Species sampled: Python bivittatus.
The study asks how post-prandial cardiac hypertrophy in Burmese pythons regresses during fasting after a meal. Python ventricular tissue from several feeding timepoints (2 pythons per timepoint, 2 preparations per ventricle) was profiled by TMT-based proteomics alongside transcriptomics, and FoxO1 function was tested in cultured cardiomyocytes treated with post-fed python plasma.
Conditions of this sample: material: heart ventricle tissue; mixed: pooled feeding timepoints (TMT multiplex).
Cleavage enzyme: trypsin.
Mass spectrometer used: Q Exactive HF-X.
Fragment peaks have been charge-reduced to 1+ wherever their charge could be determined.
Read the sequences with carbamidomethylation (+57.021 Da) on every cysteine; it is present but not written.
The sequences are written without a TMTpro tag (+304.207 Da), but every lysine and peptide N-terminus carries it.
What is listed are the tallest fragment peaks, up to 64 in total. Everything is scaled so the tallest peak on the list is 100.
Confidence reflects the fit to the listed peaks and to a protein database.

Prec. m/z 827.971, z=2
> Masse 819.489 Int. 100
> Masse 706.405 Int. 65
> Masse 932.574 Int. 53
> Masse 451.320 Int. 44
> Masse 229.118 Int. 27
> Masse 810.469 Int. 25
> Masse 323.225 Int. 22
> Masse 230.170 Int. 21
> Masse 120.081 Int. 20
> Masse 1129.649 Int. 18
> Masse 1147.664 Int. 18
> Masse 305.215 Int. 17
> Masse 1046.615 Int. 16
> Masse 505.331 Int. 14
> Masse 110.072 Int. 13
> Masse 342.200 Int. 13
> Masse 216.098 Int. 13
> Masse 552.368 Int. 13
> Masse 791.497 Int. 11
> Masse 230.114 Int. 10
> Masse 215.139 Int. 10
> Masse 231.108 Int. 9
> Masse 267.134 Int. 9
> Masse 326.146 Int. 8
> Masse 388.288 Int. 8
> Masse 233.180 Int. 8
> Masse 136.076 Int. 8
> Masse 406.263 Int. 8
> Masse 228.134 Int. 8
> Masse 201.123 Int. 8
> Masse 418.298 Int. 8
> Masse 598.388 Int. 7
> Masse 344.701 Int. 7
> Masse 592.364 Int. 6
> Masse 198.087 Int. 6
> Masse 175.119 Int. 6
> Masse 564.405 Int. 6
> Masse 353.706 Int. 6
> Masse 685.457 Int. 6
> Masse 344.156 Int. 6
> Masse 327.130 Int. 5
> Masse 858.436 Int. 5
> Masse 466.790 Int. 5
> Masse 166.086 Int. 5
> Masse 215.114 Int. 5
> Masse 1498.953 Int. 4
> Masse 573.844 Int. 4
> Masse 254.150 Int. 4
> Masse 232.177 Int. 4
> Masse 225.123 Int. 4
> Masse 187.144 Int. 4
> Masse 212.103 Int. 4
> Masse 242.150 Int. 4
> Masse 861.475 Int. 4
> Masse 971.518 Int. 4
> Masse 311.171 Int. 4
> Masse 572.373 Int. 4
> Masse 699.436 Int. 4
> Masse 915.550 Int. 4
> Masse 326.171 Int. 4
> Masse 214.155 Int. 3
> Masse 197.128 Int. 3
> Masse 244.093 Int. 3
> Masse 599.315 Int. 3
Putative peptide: TVSNLLNTQLTF
Est. probability: 99%
Other candidates: n/a
Mods: only the fixed ones | Monoisotopic mass: 1653.9262 Da | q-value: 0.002 | From protein: Phosphodiesterase (PDE3A, A0A9F5IV32) | Protein positions: 55-66 | Neutral mass: 1653.927 Da | Specificity: one end was not made by the enzyme
Peak identities:
> Masse 819.489 Int. 100 <b5>
> Masse 706.405 Int. 65 <b4>
> Masse 932.574 Int. 53 <b6>
> Masse 451.320 Int. 44 <unknown>
> Masse 229.118 Int. 27 <unknown>
> Masse 810.469 Int. 25 <unknown>
> Masse 323.225 Int. 22 <unknown>
> Masse 230.170 Int. 21 <unknown>
> Masse 120.081 Int. 20 <immonium F>
> Masse 1129.649 Int. 18 <b8-H2O>
> Masse 1147.664 Int. 18 <b8>
> Masse 305.215 Int. 17 <intact tag>
> Masse 1046.615 Int. 16 <b7>
> Masse 505.331 Int. 14 <b2>
> Masse 110.072 Int. 13 <unknown>
> Masse 342.200 Int. 13 <unknown>
> Masse 216.098 Int. 13 <internal NT>
> Masse 552.368 Int. 13 <unknown>
> Masse 791.497 Int. 11 <a5>
> Masse 230.114 Int. 10 <internal TQ>
> Masse 215.139 Int. 10 <internal LT>
> Masse 231.108 Int. 9 <unknown>
> Masse 267.134 Int. 9 <y2>
> Masse 326.146 Int. 8 <internal NTQ-H2O>
> Masse 388.288 Int. 8 <unknown>
> Masse 233.180 Int. 8 <unknown>
> Masse 136.076 Int. 8 <unknown>
> Masse 406.263 Int. 8 <b1>
> Masse 228.134 Int. 8 <internal NL>
> Masse 201.123 Int. 8 <unknown>
> Masse 418.298 Int. 8 <unknown>
> Masse 598.388 Int. 7 <unknown>
> Masse 344.701 Int. 7 <unknown>
> Masse 592.364 Int. 6 <b3>
> Masse 198.087 Int. 6 <internal NT-H2O>
> Masse 175.119 Int. 6 <unknown>
> Masse 564.405 Int. 6 <unknown>
> Masse 353.706 Int. 6 <unknown>
> Masse 685.457 Int. 6 <unknown>
> Masse 344.156 Int. 6 <internal NTQ>
> Masse 327.130 Int. 5 <unknown>
> Masse 858.436 Int. 5 <unknown>
> Masse 466.790 Int. 5 <unknown>
> Masse 166.086 Int. 5 <y1>
> Masse 215.114 Int. 5 <unknown>
> Masse 1498.953 Int. 4 <unknown>
> Masse 573.844 Int. 4 <unknown>
> Masse 254.150 Int. 4 <unknown>
> Masse 232.177 Int. 4 <unknown>
> Masse 225.123 Int. 4 <unknown>
> Masse 187.144 Int. 4 <internal LT-CO>
> Masse 212.103 Int. 4 <internal TQ-H2O>
> Masse 242.150 Int. 4 <internal QL>
> Masse 861.475 Int. 4 <unknown>
> Masse 971.518 Int. 4 <unknown>
> Masse 311.171 Int. 4 <unknown>
> Masse 572.373 Int. 4 <unknown>
> Masse 699.436 Int. 4 <unknown>
> Masse 915.550 Int. 4 <b6-NH3>
> Masse 326.171 Int. 4 <unknown>
> Masse 214.155 Int. 3 <internal QL-CO>
> Masse 197.128 Int. 3 <internal LT-H2O>
> Masse 244.093 Int. 3 <unknown>
> Masse 599.315 Int. 3 <unknown>